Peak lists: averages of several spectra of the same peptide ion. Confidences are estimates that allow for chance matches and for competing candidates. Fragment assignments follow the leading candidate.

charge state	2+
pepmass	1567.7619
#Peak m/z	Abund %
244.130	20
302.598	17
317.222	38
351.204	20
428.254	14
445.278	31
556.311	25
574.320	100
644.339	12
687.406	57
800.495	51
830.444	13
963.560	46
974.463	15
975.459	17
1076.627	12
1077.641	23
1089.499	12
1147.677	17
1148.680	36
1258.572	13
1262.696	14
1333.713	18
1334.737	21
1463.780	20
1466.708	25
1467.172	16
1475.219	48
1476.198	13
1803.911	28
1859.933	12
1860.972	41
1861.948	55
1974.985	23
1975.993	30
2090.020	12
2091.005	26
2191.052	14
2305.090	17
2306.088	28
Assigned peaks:
y3: 317.222
y4: 445.278
y5: 574.320
y6: 687.406
y7: 800.495
y8: 963.560
y9: 1076.627
y10: 1147.677
y11: 1262.696
y12: 1333.713
y17: 1859.933
y18: 1974.985
y19: 2090.020
y20: 2191.052
y21: 2305.090
b8: 830.444
y4-NH3: 428.254
y5-H2O: 556.311
b12-NH3: 1258.572
internal-PIGTFQ: 644.339
y12 isotope: 1334.737
y18 isotope: 1975.993
y19 isotope: 2091.005
y21 isotope: 2306.088
Sequence: VSPIGTFQNTDN(deam)GPNEEADALYLIEQLGK
Estimated confidence: low
Also possible: VSPIGTFQNTDNGPN(deam)EEADALYLIEQLGK [low]
From protein: N-ethylmaleimide reductase (nemA, P77258)
Species: Escherichia coli

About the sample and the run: The analysed material came from Escherichia coli. Ions fragmented via HCD.